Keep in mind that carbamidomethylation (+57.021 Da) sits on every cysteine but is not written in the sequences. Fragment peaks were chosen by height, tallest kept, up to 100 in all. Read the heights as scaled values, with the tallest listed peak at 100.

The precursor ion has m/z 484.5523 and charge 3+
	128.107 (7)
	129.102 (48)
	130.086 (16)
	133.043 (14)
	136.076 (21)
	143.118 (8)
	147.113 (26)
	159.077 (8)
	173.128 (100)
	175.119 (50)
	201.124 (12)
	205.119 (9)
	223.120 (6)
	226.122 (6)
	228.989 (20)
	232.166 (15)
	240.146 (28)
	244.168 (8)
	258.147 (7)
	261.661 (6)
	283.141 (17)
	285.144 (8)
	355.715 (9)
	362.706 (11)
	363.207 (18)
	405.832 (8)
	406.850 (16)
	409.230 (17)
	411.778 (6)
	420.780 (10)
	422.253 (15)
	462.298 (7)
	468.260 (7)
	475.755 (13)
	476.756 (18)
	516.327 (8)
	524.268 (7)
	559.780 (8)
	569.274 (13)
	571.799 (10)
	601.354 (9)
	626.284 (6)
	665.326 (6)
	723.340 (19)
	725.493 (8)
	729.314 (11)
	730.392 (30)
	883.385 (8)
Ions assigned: 175.119: y1 +R, 409.230: y3 +PH, 205.119: y3++, 626.284: y5 +GC, 723.340: y6 +P, 422.253: b4, 285.144: b5++ +M(+15.99), 729.314: b6 +C, 883.385: b8 +PG, 133.043: immonium C(cam)
Proposed peptides:
1. RPPAM(+15.99)CPGCPHR, secure
Formula: C58H94N22O16S3
Monoisotopic mass: 1450.6380 Da
Intensity explained: 21%
Bond coverage: 7 of 11
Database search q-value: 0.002
Observed mass: 1450.635 Da
Stretches of unproven order: R1-A4, P10-H11

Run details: Recorded for this sample: organism: Metallosphaera javensis; material: whole cells; treatment: none (host monoculture). The protease here was trypsin. Precursors were fragmented using HCD; instrument: Orbitrap Exploris 480.